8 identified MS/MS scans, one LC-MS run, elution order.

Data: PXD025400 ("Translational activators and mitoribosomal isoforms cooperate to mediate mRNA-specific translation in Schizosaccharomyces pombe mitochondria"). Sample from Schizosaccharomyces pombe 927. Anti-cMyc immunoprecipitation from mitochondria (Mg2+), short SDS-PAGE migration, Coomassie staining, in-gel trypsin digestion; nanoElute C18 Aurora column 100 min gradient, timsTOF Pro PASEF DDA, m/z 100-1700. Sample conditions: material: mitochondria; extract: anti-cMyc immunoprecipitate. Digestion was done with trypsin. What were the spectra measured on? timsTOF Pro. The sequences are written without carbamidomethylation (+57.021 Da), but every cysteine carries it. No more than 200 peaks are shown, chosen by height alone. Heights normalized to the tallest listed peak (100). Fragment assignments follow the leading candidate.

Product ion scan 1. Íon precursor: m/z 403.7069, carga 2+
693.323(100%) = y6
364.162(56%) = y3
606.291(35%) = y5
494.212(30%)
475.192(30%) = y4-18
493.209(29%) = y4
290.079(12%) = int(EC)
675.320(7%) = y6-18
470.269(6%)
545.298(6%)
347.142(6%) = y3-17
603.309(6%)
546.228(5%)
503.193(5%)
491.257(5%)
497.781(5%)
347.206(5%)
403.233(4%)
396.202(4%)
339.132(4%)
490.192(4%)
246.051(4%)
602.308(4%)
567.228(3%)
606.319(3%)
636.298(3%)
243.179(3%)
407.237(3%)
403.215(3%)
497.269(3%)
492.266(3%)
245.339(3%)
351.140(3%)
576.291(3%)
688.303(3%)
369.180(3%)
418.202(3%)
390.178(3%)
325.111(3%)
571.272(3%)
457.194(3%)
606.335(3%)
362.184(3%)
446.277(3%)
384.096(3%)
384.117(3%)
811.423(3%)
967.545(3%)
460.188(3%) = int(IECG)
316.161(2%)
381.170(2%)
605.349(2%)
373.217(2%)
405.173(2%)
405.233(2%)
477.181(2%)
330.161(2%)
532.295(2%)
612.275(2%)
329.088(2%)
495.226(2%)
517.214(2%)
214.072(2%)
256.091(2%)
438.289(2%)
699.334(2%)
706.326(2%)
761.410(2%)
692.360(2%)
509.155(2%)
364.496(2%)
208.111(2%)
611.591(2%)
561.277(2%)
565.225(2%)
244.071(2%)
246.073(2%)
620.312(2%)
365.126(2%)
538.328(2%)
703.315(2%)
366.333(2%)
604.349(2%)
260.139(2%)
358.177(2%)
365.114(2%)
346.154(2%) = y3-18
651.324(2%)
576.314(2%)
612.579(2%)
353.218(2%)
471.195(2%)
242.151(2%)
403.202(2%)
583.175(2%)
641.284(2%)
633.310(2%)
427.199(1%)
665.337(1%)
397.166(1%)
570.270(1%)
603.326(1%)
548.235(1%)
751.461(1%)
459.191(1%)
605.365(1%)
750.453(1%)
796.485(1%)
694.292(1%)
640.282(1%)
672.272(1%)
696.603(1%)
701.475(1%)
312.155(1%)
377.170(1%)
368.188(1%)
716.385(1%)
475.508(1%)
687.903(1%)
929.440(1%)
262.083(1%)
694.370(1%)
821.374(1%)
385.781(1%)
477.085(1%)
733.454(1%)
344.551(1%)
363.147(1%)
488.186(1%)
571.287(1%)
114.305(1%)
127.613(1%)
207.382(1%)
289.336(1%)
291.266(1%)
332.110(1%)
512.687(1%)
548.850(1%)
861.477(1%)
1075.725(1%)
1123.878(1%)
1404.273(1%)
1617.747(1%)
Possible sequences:
#1 ISIECGK 95%
Chemical formula: C33H59N9O12S; Precursor mass error: -1.4 ppm; Matched intensity: 48%; Organism: Schizosaccharomyces pombe

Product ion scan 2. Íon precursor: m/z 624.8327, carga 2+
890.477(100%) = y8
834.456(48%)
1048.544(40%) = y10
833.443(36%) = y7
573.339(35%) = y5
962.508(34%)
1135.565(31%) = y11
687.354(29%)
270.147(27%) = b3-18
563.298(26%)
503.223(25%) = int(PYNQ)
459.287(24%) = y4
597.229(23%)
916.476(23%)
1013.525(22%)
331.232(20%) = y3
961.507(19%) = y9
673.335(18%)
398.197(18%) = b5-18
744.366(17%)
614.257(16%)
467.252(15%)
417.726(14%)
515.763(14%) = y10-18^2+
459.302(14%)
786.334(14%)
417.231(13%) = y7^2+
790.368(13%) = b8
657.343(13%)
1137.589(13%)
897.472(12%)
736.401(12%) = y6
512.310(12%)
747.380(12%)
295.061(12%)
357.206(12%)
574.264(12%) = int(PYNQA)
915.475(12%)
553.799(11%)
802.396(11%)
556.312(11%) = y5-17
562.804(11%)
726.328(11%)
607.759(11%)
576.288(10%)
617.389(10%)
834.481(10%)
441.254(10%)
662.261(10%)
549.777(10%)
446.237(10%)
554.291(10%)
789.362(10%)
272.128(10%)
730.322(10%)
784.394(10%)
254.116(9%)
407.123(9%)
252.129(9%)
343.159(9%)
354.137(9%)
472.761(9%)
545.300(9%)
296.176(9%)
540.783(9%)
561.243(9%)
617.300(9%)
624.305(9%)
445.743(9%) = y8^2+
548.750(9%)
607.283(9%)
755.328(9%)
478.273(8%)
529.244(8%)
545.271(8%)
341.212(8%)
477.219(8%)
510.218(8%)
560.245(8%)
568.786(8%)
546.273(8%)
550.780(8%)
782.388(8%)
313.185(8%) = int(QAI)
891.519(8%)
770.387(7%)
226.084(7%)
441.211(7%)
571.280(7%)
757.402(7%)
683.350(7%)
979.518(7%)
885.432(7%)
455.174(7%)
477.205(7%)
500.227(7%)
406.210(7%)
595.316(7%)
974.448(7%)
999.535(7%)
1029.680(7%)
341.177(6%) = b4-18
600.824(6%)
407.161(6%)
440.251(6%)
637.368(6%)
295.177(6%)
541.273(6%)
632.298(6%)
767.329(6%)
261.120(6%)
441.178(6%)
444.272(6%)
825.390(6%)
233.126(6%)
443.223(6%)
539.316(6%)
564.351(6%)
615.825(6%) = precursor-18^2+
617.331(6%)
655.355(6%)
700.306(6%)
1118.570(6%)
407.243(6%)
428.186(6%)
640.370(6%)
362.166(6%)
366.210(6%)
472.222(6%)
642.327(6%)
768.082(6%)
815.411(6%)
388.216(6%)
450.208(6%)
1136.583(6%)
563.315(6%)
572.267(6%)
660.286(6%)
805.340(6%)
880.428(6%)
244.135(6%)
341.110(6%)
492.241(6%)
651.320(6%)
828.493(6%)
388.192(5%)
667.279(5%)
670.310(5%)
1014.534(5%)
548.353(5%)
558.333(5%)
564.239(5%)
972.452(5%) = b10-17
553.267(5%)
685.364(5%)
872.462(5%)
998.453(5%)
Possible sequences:
#1 LSSAGPYNQAIK 99%
Chemical formula: C55H89N15O18; Precursor mass error: -0.1 ppm; Matched intensity: 28%; Organism: Schizosaccharomyces pombe

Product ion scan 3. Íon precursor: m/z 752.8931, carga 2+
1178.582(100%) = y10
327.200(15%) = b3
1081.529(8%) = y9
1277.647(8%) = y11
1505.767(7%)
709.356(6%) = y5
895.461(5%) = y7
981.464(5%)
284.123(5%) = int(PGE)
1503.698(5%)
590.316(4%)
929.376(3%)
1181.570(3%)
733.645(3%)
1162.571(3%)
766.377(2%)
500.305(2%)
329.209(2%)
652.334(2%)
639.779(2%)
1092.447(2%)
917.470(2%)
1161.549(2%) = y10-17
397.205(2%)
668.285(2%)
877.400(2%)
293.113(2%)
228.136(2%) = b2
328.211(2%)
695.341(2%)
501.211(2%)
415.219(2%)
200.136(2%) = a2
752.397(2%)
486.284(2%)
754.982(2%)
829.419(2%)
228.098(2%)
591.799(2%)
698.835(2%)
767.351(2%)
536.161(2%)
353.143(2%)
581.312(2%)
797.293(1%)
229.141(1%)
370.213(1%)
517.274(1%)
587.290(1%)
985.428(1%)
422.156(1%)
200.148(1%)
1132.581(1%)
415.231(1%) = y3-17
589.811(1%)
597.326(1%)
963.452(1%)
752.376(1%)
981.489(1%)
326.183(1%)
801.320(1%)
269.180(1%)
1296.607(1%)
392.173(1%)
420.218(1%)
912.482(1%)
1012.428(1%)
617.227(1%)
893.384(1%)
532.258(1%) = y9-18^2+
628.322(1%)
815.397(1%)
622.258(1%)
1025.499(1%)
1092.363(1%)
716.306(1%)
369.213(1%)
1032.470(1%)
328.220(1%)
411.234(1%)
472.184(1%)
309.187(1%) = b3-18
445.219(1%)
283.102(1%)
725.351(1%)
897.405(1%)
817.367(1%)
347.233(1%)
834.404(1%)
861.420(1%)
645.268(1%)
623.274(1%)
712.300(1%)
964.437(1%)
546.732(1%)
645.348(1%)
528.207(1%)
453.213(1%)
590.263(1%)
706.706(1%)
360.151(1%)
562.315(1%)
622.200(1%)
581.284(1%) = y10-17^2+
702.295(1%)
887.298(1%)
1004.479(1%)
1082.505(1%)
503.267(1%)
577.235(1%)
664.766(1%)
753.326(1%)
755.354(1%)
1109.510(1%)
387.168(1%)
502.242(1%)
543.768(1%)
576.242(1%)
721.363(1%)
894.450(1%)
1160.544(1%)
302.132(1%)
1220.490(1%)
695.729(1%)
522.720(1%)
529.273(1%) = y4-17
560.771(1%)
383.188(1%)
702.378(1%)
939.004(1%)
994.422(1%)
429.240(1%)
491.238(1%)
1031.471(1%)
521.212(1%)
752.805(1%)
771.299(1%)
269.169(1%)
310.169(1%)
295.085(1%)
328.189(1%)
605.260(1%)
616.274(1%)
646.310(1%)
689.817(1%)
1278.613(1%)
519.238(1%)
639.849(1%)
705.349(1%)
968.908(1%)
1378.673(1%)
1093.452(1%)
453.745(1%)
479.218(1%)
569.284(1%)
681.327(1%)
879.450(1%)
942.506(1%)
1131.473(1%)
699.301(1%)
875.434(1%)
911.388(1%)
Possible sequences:
#1 NLVPGESVYNEKR 90%
Chemical formula: C65H105N19O22; Precursor mass error: +2.3 ppm; Matched intensity: 45%; Organism: Schizosaccharomyces pombe

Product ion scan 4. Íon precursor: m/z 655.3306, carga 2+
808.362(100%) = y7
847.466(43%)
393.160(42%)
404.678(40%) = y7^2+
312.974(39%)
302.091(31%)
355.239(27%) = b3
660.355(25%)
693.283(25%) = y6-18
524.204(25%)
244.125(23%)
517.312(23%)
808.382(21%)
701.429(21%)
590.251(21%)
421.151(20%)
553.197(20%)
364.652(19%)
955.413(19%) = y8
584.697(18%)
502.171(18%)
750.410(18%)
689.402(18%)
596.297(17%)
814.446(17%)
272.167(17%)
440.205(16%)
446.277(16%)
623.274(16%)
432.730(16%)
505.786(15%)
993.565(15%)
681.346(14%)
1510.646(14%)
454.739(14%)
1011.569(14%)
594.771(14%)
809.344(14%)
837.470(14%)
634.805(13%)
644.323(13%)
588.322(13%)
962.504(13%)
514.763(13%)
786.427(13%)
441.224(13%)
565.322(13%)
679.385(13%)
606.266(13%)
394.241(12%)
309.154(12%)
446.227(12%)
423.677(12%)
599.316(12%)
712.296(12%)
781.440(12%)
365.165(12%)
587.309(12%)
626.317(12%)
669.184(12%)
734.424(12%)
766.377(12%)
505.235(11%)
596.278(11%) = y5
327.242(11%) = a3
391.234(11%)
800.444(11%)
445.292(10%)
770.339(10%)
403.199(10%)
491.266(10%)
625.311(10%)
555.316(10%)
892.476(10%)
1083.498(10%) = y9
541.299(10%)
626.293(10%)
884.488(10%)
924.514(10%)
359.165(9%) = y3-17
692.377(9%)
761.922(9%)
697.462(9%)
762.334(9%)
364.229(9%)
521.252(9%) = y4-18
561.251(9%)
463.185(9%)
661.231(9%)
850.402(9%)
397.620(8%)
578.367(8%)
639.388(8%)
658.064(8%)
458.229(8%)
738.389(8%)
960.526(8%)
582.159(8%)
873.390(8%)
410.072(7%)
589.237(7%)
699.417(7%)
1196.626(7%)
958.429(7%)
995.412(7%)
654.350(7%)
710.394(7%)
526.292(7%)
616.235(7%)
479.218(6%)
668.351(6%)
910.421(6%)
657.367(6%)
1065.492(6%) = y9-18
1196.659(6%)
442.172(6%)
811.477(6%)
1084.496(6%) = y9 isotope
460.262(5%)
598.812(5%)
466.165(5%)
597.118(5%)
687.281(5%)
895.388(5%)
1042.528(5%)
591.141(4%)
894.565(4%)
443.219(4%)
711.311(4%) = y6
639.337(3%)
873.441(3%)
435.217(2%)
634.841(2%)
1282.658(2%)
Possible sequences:
#1 ILQFPDGYNSR 90%
Chemical formula: C59H88N16O18; Precursor mass error: +0.3 ppm; Matched intensity: 16%; Organism: Schizosaccharomyces pombe

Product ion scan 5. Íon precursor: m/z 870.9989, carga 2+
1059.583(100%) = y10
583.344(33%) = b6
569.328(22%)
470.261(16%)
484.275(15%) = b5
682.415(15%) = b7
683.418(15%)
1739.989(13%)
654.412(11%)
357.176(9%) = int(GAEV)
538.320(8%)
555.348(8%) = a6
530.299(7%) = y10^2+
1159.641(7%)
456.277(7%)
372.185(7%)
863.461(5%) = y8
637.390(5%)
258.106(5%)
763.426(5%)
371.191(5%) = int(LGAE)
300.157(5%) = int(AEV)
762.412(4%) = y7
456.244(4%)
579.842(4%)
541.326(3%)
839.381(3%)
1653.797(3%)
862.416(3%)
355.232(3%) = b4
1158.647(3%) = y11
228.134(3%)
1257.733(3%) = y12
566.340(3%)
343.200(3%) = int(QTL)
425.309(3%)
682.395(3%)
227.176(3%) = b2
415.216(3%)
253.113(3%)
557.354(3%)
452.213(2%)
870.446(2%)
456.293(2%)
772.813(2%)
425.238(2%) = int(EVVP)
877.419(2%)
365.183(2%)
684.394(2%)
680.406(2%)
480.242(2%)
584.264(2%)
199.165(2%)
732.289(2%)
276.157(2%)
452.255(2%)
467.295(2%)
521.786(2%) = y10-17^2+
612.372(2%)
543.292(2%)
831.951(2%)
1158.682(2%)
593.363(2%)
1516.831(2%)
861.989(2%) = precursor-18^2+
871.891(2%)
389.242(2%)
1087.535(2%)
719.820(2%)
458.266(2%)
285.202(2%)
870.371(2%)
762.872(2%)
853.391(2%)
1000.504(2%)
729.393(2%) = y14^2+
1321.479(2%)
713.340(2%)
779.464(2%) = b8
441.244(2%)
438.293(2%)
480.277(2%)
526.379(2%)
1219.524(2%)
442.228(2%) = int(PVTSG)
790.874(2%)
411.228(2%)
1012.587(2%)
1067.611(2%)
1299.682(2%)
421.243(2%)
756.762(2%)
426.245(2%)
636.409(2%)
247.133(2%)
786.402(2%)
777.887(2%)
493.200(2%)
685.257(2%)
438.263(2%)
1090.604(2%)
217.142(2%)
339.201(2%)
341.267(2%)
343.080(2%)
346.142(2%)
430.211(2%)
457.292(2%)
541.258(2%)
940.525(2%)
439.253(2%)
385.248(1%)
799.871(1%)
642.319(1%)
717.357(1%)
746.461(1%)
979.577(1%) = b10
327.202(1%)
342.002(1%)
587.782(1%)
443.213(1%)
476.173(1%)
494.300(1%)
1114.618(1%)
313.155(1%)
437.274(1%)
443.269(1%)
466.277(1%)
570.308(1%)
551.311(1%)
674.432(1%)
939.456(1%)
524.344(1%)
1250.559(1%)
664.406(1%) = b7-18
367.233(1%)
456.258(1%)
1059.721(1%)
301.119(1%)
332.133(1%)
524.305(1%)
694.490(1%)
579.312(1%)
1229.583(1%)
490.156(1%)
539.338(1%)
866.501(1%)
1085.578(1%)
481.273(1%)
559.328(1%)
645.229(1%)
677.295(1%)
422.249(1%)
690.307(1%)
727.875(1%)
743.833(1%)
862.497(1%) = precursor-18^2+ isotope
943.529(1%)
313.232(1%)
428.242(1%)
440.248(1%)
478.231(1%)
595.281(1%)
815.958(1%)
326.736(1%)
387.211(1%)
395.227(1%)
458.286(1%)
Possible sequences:
#1 LLGAEVVPVTSGTQTLR 99%
Chemical formula: C76H133N21O25; Precursor mass error: +2.9 ppm; Matched intensity: 40%; Organism: Schizosaccharomyces pombe

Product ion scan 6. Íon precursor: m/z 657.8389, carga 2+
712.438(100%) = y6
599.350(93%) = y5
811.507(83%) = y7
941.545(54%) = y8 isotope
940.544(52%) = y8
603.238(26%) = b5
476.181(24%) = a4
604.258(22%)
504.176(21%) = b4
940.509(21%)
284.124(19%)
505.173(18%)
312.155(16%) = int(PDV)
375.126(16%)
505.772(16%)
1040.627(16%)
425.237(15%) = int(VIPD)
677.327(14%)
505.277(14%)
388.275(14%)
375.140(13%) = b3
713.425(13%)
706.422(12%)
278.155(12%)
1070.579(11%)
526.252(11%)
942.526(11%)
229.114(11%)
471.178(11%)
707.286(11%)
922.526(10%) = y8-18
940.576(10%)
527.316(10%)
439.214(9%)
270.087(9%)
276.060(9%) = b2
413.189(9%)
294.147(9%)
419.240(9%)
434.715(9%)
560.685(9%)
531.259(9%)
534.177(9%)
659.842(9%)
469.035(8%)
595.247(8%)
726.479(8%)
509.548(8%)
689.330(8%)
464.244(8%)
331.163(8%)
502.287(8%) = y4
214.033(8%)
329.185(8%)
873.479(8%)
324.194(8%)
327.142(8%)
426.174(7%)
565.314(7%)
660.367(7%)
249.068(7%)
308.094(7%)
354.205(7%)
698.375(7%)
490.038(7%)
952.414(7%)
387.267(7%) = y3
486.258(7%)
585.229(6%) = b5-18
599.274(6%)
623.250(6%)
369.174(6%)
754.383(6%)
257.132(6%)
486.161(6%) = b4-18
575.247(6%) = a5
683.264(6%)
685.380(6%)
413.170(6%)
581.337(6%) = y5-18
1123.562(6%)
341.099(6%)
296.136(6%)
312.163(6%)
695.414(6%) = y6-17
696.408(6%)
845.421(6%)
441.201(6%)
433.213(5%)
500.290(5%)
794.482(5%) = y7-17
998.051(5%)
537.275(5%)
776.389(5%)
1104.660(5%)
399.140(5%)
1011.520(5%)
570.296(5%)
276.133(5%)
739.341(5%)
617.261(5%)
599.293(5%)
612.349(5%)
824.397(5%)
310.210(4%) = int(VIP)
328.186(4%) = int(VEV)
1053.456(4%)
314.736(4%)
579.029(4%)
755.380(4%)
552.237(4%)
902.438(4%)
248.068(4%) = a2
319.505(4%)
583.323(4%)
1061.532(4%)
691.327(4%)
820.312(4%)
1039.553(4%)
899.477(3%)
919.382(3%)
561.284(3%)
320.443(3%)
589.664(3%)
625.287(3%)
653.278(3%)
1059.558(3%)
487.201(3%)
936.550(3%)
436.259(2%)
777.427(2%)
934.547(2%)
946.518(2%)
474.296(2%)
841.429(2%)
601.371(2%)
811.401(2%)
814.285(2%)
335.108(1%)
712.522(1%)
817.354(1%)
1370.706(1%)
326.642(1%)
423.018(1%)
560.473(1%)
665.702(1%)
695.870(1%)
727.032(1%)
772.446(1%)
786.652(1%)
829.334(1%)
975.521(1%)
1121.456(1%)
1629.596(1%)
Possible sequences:
#1 DCVEVIPDVIR 99%
Chemical formula: C56H95N15O19S; Precursor mass error: -1.3 ppm; Matched intensity: 41%; Organism: Schizosaccharomyces pombe

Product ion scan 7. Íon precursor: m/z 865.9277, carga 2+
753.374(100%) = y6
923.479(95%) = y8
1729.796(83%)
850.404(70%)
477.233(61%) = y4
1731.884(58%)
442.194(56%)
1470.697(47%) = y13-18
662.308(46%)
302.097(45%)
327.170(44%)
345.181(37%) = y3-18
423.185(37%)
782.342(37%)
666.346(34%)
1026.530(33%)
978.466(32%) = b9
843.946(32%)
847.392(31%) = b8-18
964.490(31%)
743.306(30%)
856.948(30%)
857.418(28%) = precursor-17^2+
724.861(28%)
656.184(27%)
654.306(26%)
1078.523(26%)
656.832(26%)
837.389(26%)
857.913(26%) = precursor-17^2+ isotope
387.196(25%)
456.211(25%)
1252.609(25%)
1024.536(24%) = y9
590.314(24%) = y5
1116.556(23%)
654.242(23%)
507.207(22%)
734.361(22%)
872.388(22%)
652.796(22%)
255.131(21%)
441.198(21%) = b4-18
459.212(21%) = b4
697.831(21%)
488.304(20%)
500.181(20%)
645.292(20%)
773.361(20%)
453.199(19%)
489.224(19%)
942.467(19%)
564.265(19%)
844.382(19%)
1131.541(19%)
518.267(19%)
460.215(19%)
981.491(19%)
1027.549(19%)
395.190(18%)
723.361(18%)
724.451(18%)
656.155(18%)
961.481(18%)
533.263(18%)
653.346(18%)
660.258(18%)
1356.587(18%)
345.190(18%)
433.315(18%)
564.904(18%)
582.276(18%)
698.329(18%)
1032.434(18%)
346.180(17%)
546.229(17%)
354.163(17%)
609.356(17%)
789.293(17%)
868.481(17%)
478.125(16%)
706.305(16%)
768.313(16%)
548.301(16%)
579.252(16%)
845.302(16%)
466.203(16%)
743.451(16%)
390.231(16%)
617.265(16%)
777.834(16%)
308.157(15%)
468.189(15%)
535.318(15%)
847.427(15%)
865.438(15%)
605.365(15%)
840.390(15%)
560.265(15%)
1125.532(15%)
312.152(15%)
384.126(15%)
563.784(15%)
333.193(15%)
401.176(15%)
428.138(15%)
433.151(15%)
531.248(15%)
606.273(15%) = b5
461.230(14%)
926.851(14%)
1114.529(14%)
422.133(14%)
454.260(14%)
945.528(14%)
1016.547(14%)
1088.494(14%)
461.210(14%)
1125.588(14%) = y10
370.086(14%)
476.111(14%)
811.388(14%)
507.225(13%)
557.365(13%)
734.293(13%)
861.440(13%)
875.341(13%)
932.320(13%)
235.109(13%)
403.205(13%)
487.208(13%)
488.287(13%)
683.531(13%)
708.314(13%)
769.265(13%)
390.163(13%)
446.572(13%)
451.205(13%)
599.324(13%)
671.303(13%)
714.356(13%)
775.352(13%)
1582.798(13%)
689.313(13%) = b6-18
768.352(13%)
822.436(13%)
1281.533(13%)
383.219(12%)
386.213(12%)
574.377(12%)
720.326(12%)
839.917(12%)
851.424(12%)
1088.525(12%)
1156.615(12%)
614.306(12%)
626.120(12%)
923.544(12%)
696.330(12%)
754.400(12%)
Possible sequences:
#1 ELTDFTTGIYINESK 90%
Chemical formula: C77H119N17O28; Precursor mass error: -0.1 ppm; Matched intensity: 17%; Organism: Schizosaccharomyces pombe

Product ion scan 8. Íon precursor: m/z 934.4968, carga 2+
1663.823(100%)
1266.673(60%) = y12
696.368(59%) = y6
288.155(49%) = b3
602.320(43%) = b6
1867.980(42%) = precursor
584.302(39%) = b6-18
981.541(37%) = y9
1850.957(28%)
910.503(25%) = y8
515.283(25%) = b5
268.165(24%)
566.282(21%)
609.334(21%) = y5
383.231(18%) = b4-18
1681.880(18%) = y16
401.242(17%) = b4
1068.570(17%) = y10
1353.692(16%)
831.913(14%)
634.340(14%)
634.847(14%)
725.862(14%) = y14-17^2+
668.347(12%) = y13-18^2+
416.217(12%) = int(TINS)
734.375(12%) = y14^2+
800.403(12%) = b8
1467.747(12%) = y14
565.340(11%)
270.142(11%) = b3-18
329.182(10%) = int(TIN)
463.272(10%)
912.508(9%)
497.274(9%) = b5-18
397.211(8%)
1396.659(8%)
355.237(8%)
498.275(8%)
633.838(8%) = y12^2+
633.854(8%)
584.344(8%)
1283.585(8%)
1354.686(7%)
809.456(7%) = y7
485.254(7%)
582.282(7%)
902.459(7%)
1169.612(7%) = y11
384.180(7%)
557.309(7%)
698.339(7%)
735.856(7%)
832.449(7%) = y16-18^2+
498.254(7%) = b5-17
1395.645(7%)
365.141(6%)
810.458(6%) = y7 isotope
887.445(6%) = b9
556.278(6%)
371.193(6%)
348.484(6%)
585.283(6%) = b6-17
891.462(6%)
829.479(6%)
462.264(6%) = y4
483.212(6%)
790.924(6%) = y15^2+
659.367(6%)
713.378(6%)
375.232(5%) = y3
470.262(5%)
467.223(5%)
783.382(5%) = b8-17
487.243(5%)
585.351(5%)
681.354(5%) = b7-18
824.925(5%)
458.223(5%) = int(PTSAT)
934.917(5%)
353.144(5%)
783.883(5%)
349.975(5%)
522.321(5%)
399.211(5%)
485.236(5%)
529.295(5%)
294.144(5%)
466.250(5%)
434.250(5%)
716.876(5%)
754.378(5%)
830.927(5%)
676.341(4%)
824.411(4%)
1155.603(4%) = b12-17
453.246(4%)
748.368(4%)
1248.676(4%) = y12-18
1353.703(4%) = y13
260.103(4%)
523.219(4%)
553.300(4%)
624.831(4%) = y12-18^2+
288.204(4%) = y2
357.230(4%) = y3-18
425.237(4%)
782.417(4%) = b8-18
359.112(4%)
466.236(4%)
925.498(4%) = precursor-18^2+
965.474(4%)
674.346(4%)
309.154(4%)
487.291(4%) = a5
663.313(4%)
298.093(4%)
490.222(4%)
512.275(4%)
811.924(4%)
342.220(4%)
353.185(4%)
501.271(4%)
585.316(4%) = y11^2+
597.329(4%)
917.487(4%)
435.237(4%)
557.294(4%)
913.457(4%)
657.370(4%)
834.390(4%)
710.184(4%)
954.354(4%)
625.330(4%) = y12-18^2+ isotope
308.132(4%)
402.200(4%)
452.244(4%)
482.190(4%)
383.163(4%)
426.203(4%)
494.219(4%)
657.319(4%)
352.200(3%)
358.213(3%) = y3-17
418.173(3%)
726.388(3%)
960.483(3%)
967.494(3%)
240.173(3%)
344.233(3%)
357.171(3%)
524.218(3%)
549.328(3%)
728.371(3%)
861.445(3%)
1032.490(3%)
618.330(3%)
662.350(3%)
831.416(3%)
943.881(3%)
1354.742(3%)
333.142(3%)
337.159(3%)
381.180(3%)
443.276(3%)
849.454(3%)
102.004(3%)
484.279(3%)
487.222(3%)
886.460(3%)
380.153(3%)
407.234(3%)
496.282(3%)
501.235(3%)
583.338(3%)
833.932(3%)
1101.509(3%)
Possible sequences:
#1 SVTINSPTSATLSFSSLR 99%
Chemical formula: C80H134N22O29; Precursor mass error: +5.5 ppm; Matched intensity: 47%; Organism: Schizosaccharomyces pombe